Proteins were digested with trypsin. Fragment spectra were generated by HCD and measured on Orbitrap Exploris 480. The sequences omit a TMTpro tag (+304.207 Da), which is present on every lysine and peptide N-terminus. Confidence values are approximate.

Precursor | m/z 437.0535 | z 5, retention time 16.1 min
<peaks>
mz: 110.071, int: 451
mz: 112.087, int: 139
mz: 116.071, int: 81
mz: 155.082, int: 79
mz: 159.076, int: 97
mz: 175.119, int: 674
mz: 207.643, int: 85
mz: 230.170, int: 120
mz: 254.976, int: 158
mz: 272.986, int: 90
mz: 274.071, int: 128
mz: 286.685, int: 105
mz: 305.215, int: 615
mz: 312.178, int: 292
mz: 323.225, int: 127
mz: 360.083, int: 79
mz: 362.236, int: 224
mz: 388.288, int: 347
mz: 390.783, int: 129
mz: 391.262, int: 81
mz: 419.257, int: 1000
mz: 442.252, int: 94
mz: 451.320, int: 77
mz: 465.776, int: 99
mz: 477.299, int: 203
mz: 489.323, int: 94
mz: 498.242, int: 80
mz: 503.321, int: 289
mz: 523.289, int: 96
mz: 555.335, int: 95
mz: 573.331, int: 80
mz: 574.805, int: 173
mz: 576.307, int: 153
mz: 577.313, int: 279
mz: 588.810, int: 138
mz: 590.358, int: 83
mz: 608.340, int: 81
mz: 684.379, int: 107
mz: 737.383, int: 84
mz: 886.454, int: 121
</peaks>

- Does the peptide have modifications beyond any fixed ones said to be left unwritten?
  No, none.

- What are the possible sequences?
  GGPGKMDKGEHR
Match probability: 0.99

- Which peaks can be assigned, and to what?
  y1+: 175.119
y2+: 312.178
y4+: 498.242
y5++: 465.776
y6++: 523.289
y7++: 588.810
b1+: 362.236
b2+: 419.257
b4+: 573.331
b5++: 503.321
a2+: 391.262
internal GP: 155.082
H immonium: 110.071
R-NH3 immonium: 112.087
intact tag: 305.215

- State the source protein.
  RNA-binding protein EWS (EWSR1, Q01844), residues 637 to 648.

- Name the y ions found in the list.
  y1, y2, y4, y5, y6 and y7.

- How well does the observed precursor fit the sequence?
  m/z calculated: 437.0534. Resulting error: +0.2 ppm.